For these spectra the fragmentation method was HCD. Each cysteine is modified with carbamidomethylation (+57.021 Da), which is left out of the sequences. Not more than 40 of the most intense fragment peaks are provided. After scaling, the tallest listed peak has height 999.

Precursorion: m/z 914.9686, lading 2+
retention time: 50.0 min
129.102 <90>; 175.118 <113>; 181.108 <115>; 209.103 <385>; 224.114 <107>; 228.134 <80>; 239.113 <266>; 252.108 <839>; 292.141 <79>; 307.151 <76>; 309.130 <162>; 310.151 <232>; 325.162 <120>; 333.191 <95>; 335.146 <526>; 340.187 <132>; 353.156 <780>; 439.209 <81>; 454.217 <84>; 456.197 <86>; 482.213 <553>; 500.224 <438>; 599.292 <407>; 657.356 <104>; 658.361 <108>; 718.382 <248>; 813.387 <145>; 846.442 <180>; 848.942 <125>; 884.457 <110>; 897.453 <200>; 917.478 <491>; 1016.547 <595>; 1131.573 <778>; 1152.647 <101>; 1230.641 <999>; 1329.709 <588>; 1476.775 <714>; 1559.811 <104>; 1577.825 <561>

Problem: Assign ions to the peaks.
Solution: y_1 +R = 175.118, y_3 +TG = 333.191, y_7 = 718.382, y_8 +Q = 846.442, y_9 +A = 917.478, y_10 +V = 1016.547, y_11 +D = 1131.573, y_12 +V = 1230.641, y_13 +V = 1329.709, y_14 +F = 1476.775, y_15 +T = 1577.825, b_2 +(+43.01)-AH = 252.108, b_3 +T = 353.156, b_4 +F = 500.224, b_5 +V = 599.292, b_7 +VD = 813.387, y_15-H2O = 1559.811, y_16-H2O 2+ = 848.942, b_3-H2O = 335.146, b_4-H2O = 482.213, a_2 = 224.114, a_3 = 325.162, internal QV = 228.134, internal HT = 239.113

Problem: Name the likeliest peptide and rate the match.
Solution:
1. (+43.01)-AHTFVVDVAQGTQVTGR (prob. 99%)

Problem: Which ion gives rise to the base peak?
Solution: m/z 1230.641 is due to y_12, that is, the last 12 residues (VDVAQGTQVTGR), charge 1+.

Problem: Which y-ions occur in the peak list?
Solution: y1, y3, y7, y8, y9, y10, y11, y12, y13, y14 and y15.

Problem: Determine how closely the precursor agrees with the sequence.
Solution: With a calculated m/z of 914.9687, the error comes to -0.1 ppm.